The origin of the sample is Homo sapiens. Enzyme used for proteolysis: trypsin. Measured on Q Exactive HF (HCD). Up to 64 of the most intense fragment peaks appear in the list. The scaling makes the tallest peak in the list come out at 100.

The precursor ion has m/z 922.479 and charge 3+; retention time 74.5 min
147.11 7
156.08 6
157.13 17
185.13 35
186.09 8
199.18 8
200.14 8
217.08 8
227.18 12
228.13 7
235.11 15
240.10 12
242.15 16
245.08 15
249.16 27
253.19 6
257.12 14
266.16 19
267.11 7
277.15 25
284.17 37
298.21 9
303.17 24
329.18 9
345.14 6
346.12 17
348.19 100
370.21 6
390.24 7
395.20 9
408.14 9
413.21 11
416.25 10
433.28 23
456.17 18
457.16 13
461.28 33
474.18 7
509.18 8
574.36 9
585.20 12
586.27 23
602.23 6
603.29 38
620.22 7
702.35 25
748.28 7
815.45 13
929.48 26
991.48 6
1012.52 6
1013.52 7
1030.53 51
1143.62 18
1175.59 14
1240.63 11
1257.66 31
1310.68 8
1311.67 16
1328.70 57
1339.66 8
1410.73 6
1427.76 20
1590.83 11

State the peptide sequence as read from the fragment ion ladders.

The uncharged mass of the precursor at m/z 922.479 (3+) is 2764.415 Da.

The y ladder begins at 19.018 (water plus a proton) and is read from the C-terminus:
y1 147.11: +128.09 = K
y2 284.17: +137.06 = H
y3 413.21: +129.04 = E
y4 603.29: +190.08 = W(+3.99)
y5 702.35: +99.06 = V
y6 815.45: +113.10 = L/I
y7 929.48: +114.03 = N
y8 1030.53: +101.05 = T
y9 1143.62: +113.09 = L/I
y10 1257.66: +114.04 = N
y11 1328.70: +71.04 = A
y12 1427.76: +99.06 = V
y13 1590.83: +163.07 = Y
Last y -> MH+ (whole peptide): 1174.59 = an unresolved gap

b series, reading in from the N-terminus, initial value a proton (1.007):
b2 185.13: +184.12 = possibly A + L/I (order not shown)
b3 348.19: +163.06 = Y
b4 461.28: +113.09 = L/I
b5 574.36: +113.08 = L/I
b? 1175.59: +601.23 = an unresolved gap

What the steps support is [184.12]YLL[601.23]YVANLTNLVW[Trp->Kynurenin]EHK; they leave the rest open. L = Leu or Ile.

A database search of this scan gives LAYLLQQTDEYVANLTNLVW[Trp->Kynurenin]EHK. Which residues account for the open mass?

184.12 Da is LA, whose residues add up to 184.121.
601.23 Da is QQTDE, whose residues add up to 601.234.
Total: 2764.407 Da calculated, 2764.415 Da from the precursor.

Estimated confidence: 0.90
Fragment annotation: 147.11 is y1; 157.13 is a2; 185.13 is b2; 186.09 is AN internal; 199.18 is LL-CO internal; 200.14 is NL-CO internal; 217.08 is TD internal; 227.18 is LL internal; 228.13 is NL internal; 235.11 is AY internal; 242.15 is LQ internal; 245.08 is DE internal; 249.16 is YL-CO internal; 257.12 is QQ internal; 266.16 is y2-H2O; 267.11 is EH internal; 277.15 is YL internal; 284.17 is y2; 329.18 is NLT internal; 345.14 is QTD internal; 346.12 is TDE internal; 348.19 is b3; 370.21 is LQQ internal; 390.24 is YLL internal; 395.20 is y3-H2O; 408.14 is DEY internal; 413.21 is y3; 433.28 is a4; 461.28 is b4; 474.18 is QTDE internal; 509.18 is TDEY internal; 574.36 is b5; 586.27 is y4-NH3; 603.29 is y4; 702.35 is y5; 815.45 is y6; 929.48 is y7; 1012.52 is y8-H2O; 1013.52 is y8-H2O 13C; 1030.53 is y8; 1143.62 is y9; 1175.59 is b10; 1240.63 is y10-NH3; 1257.66 is y10; 1310.68 is y11-H2O; 1311.67 is y11-NH3; 1328.70 is y11; 1410.73 is y12-NH3; 1427.76 is y12; 1590.83 is y13